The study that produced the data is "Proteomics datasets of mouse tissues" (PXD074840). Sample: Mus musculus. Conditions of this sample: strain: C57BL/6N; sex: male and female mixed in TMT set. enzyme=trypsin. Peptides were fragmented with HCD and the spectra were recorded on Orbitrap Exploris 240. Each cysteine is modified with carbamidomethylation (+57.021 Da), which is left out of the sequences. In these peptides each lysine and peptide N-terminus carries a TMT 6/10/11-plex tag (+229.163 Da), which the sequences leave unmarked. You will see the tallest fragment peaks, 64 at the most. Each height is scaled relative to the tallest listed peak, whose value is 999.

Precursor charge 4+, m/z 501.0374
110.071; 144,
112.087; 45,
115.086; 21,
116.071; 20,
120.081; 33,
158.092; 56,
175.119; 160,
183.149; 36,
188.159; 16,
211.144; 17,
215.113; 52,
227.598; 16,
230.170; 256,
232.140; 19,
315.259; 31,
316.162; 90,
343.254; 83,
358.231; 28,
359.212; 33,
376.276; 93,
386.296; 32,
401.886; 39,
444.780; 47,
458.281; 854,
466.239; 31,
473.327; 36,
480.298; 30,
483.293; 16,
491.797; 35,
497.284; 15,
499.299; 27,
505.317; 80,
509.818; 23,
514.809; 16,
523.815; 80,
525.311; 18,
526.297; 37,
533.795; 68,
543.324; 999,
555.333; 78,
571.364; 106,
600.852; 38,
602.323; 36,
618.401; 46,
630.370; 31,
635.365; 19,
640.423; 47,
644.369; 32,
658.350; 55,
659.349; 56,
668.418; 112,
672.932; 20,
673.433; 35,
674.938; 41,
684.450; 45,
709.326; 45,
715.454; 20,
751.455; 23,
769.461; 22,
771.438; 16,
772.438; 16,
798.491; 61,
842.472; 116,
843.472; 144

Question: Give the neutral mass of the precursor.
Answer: 2000.120 Da, obtained as 4 × (m/z − 1.00728).

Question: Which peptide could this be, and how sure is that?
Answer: EVLLNHKNEFSGR
Chance of being right: 99%

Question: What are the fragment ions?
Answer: y1 175.119, y2 232.140, y4 466.239, y6 709.326, y7++ 533.795, y8++ 602.323, y8+++ 401.886, y9++ 659.349, b1 359.212, b2 458.281, b3 571.364, b4 684.450, b5 798.491, y1-NH3 158.092, y2-NH3 215.113, immonium H 110.071, immonium R-NH3 112.087, immonium F 120.081, cleaved tag 230.170
Likely also present: LDPITGR (2+), giving y5 543.324, b3 555.333, y6 658.350, b4 668.418, b5 769.461